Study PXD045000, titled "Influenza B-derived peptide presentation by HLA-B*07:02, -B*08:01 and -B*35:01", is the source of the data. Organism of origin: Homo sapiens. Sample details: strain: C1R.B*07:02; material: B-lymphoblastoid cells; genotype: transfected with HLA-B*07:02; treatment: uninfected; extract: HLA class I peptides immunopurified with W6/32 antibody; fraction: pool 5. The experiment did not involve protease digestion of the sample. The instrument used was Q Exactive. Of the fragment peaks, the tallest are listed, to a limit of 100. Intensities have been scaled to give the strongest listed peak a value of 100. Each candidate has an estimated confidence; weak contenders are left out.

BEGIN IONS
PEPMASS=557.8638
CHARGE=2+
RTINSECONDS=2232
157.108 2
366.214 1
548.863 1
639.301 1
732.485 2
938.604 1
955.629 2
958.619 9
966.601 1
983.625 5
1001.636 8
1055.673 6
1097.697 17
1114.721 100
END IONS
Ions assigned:
366.214  y3
958.619  y8
983.625  b8
732.485  b6-NH3
966.601  b8-NH3
955.629  a8
548.863  precursor-H2O^2
1114.721  precursor
Best candidate: RPILRIPHL
Match confidence: probable
Modifications: none | Chemical formula: C52H91N17O10 | Monoisotopic mass: 1113.7135 Da | Precursor error: -0.4 ppm | Matched intensity: 78% | Backbone bonds with an ion: 3 of 8 | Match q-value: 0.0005 | Order taken from the database: P2-I6, P7-H8